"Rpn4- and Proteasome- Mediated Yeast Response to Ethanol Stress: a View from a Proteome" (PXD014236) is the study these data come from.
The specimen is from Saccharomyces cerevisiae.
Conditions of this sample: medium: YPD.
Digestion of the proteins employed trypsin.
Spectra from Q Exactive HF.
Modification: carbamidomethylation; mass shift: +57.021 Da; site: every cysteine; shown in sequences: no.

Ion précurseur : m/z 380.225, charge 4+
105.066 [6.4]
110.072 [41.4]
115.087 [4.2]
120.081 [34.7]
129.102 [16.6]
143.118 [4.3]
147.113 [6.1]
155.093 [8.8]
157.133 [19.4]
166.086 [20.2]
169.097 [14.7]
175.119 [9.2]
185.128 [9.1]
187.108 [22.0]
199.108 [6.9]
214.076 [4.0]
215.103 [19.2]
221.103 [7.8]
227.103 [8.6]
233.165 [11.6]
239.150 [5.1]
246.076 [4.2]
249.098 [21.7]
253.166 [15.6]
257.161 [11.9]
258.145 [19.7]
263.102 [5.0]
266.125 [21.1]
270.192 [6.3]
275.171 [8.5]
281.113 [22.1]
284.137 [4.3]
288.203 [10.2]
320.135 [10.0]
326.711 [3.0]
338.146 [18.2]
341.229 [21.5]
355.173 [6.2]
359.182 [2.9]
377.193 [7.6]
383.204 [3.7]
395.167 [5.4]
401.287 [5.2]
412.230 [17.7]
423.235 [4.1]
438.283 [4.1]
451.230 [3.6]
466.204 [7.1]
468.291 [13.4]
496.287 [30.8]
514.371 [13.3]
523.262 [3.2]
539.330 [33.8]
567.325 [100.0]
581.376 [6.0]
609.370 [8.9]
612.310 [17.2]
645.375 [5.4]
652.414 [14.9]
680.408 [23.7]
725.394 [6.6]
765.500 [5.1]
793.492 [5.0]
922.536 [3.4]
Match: IALRPEILAEHQK
Confidence in the match: high, 99%
Formula: C68H116N20O19
Bonds covered: 7 of 12
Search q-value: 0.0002
From protein: Fructose-bisphosphate aldolase (FBA1, P14540)
Residues: 234-246
Termini: one end was not made by the enzyme
Order not fixed by the main ion series: I1-A2, L3-E6, A9-E10
Marked peaks: 147.11 y1, 275.17 y2, 412.23 y3, 612.31 y5, 725.39 y6, 185.13 b2, 680.41 b6, 793.49 b7, 129.10 y1-H2O, 257.16 y2-H2O, 258.15 y2-NH3, 523.26 y4-H2O, 157.13 a2, 652.41 a6, 765.50 a7, 320.14 int(AEH-H2O), 338.15 int(AEH), 341.23 int(ALR), 383.20 int(RPE), 395.17 int(EHQ), 438.28 int(ALRP), 451.23 int(LAEH), 466.20 int(AEHQ), 496.29 int(LRPE), 110.07 immonium H